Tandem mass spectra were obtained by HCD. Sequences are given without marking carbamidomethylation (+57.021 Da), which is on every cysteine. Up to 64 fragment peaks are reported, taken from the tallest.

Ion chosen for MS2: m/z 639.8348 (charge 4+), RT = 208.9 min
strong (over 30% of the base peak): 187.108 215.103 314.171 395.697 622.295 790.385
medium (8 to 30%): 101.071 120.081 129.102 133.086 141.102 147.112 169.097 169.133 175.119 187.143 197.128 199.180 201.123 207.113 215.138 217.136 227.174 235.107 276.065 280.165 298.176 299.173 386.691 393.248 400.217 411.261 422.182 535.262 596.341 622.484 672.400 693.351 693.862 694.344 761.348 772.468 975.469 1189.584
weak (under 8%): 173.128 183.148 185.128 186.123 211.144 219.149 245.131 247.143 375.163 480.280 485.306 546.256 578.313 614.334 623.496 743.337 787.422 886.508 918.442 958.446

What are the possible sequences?
DVVMTQSPLSLPVTLGQPASISCR
Confidence: 99%

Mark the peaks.
790.385 -> y7, 622.295 -> y5, 187.108 -> a2, 395.697 -> y7++, 215.103 -> b2, 314.171 -> b3, 169.133 -> internal PV-CO, 280.165 -> internal SPL-H2O, 693.351 -> y13++, 298.176 -> internal SPL, 596.341 -> internal PVTLGQ, 422.182 -> y3, 975.469 -> y9, 215.138 -> internal TL, 187.143 -> internal TL-CO, 761.348 -> b7, 197.128 -> internal PV, 169.097 -> internal PA, 535.262 -> y4, 141.102 -> internal PA-CO, 101.071 -> imm. Q, 175.119 -> y1, 411.261 -> internal PLSL, 201.123 -> internal LS, 386.691 -> y7-H2O++, 1189.584 -> y11, 299.173 -> internal LGQ, 400.217 -> internal TLGQ, 918.442 -> y8, 958.446 -> y9-NH3, 173.128 -> internal LS-CO, 743.337 -> b7-H2O, 211.144 -> internal PL, 546.256 -> b5, 183.148 -> internal PL-CO